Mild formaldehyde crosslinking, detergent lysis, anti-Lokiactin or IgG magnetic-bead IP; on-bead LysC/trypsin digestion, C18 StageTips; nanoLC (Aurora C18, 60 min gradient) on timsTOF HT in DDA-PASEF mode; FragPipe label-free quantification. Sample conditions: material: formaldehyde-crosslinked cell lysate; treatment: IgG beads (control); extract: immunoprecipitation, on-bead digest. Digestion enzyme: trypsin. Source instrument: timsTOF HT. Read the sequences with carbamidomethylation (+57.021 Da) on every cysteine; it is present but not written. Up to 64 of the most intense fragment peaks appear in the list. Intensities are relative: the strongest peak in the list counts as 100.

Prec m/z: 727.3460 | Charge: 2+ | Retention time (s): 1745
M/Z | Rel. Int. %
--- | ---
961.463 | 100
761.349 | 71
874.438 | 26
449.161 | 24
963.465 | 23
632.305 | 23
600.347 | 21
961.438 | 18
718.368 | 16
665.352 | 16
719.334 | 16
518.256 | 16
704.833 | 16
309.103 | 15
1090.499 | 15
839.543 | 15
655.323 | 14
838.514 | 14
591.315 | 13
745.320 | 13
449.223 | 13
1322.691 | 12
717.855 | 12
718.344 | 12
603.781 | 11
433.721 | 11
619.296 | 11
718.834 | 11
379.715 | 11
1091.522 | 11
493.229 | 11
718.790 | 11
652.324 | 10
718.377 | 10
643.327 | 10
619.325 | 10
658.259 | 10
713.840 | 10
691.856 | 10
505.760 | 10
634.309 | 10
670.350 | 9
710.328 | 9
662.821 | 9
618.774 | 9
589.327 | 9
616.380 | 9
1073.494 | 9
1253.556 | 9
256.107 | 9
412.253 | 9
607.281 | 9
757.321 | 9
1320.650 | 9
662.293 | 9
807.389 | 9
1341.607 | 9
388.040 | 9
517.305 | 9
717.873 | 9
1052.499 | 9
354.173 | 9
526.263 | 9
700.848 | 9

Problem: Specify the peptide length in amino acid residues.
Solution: Its length is 12 residues.

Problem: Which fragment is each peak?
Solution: 493.229 b(4) | 518.256 y(4) | 618.774 y(10)-NH3^2 | 632.305 y(5) | 662.293 y(11)-NH3^2 | 718.344 p-H2O^2 | 718.834 p-NH3^2 | 719.334 p-NH3^2+i | 761.349 y(6) | 874.438 y(7) | 961.463 y(8) | 1073.494 y(9)-NH3 | 1090.499 y(9) | 1253.556 y(10)

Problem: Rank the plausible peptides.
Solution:
1. ISYESIENQDQK (almost certain)